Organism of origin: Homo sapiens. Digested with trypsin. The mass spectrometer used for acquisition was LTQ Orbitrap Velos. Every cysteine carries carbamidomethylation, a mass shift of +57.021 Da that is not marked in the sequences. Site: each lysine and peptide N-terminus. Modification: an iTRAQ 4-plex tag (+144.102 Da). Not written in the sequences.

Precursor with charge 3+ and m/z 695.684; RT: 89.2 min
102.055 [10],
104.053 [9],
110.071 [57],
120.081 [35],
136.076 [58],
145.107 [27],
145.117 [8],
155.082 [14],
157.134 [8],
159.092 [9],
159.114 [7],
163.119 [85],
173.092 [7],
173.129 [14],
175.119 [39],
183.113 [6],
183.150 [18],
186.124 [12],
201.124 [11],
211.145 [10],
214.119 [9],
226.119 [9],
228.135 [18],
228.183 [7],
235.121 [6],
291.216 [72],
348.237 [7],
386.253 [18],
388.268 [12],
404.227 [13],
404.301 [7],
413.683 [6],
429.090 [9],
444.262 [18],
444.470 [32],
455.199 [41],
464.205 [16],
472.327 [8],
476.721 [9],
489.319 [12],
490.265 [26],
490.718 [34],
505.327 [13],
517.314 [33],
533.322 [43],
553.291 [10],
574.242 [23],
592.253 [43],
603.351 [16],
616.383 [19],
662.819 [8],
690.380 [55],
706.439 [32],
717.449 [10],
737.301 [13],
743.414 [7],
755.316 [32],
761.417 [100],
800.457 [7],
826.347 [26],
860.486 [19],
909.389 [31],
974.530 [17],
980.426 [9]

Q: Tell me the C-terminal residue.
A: R, arginine.

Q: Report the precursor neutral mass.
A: In daltons, 2084.030, from (m/z − 1.00728) × 3.

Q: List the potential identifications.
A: DACTYATALNVASLSVER
Probability: 0.99
Could also be: none close

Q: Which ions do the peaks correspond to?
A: 102.06 E immonium | 136.08 Y immonium | 175.12 y1 | 490.27 y4 | 574.24 b4-H2O | 592.25 b4 | 603.35 y5 | 690.38 y6 | 737.30 b5-H2O | 743.41 y7-H2O | 755.32 b5 | 761.42 y7 | 826.35 b6 | 860.49 y8 | 909.39 b7-H2O | 974.53 y9 | 980.43 b8-H2O

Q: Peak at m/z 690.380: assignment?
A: m/z 690.380 represents y6, namely the last 6 residues (SLSVER), charge 1+.

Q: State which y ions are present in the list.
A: y1, y4, y5, y6, y7, y8 and y9.